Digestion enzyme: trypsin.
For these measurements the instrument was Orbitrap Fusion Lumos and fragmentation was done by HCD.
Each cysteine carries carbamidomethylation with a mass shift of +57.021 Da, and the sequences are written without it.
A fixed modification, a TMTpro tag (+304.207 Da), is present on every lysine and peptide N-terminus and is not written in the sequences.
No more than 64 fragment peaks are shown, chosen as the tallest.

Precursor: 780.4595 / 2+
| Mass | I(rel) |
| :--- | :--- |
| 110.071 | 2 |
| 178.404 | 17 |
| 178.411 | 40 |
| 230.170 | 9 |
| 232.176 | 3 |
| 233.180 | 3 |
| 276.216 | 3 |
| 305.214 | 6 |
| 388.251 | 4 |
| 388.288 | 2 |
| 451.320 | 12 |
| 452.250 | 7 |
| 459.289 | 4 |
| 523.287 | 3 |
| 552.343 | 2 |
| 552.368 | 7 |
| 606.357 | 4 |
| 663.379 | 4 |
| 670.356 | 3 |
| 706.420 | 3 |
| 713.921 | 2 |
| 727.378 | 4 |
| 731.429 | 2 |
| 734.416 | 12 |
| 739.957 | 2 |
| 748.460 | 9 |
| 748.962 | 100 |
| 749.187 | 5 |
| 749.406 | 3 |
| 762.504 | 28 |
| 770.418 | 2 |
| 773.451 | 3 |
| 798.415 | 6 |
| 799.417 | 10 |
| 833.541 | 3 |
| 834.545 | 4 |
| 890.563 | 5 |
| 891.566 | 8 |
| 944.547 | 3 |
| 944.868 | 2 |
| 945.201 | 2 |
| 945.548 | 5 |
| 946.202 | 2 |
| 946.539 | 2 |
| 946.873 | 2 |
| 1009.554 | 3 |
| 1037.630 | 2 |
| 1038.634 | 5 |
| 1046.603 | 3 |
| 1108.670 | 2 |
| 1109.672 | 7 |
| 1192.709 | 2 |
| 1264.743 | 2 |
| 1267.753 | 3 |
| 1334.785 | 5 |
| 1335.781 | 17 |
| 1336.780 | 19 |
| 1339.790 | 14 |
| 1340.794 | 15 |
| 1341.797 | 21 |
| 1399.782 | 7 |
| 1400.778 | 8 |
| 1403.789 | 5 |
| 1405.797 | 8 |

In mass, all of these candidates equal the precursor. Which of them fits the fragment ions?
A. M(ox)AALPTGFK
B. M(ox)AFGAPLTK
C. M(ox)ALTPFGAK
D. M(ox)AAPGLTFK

Option: B; peptide: M(ox)AFGAPLTK. Matched fragment ions of the b and y series: 5 for A, 12 for B, 5 for C and 5 for D.

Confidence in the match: 99%
Matched peaks: 305.214 = intact tag; 451.320 = y1; 452.250 = b1; 459.289 = b2-CH4SO; 523.287 = b2; 552.368 = y2; 606.357 = b3-CH4SO; 663.379 = b4-CH4SO; 670.356 = b3; 727.378 = b4; 734.416 = b5-CH4SO; 748.460 = p-CH4SO²⁺; 762.504 = y4; 770.418 = a5; 798.415 = b5; 833.541 = y5; 890.563 = y6; 944.547 = b7-CH4SO; 1037.630 = y7; 1108.670 = y8